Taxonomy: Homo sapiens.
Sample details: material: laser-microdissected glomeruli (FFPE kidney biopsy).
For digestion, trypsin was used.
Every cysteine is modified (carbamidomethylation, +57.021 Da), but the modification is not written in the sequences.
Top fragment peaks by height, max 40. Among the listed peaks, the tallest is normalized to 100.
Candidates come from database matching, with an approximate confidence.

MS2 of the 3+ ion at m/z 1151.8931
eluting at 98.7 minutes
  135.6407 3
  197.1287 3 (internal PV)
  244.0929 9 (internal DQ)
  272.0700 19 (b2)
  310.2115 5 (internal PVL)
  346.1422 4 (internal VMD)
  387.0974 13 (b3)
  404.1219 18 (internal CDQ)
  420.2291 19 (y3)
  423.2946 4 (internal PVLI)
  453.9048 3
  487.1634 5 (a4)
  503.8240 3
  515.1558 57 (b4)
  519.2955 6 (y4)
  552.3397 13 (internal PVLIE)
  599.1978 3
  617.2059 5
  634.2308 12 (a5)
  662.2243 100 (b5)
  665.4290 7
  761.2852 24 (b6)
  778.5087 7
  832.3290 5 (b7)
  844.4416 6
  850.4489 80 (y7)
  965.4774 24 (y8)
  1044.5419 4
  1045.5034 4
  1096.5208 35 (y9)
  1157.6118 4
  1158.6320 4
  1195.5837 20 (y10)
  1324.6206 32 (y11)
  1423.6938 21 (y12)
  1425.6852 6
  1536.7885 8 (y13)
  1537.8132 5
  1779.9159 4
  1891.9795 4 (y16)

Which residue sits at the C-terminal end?
K, lysine.

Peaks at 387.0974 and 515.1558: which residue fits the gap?
The match is glutamine (Q): gap 128.0584, residue mass 128.0586.

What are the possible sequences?
[-17.0265]-QCDQFVAEYEPVLIEILVEVMDPSFVCLK (prob. 0.99)